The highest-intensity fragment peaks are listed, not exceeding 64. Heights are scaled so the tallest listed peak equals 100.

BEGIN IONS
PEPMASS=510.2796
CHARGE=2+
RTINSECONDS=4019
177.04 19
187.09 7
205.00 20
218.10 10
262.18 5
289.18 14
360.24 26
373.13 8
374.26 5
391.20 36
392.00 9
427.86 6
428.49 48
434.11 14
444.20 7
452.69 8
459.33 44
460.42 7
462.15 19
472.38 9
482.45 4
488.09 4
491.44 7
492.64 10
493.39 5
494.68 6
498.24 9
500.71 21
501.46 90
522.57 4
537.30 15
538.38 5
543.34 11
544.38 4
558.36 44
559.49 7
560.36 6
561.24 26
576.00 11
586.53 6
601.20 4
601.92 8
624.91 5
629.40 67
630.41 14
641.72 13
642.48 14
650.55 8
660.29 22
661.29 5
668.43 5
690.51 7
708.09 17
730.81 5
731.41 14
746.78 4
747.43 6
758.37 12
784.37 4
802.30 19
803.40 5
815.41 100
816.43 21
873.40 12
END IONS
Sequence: GFGEAVVAAAK - 99%
Mods: none; Molecular formula: C46H74N12O14; Theoretical neutral mass: 1018.5447 Da; Precursor mass error: -0.1 ppm; Intensity explained: 70%; Cleavages seen: 9 of 10; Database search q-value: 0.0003; Protein: Cytosol aminopeptidase domain-containing protein (KIW84_040262, A0A9D4X719); Organism: Pisum sativum; Order taken from the database: G1-F2
Peak annotations: a2 = 177.04, b2-H2O = 187.09, b2 = 205.00, y2 = 218.10, b3 = 262.18, y3 = 289.18, y4 = 360.24, b4-H2O = 373.13, b4 = 391.20, b4 isotope = 392.00, b5-H2O = 444.20, y5 = 459.33, y5 isotope = 460.42, b5 = 462.15, p-H2O++ = 501.46, b6-H2O = 543.34, b6-H2O isotope = 544.38, y6 = 558.36, y6 isotope = 559.49, b6 = 561.24, y7 = 629.40, y7 isotope = 630.41, b7 = 660.29, b7 isotope = 661.29, b8 = 731.41, y8 = 758.37, b9-H2O = 784.37, b9 = 802.30, b9 isotope = 803.40, y9 = 815.41, y9 isotope = 816.43, b10 = 873.40

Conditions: The sample under study is from Lathyrus oleraceus. Sample details: strain: k-3358 (low responsive); material: root; treatment: non-inoculated control; time: 4 weeks growth; medium: non-sterile soil. The digestion used trypsin. How were the spectra acquired? On LTQ Orbitrap, using CID. Fragments were measured at unit resolution, so match them within 0.5 m/z.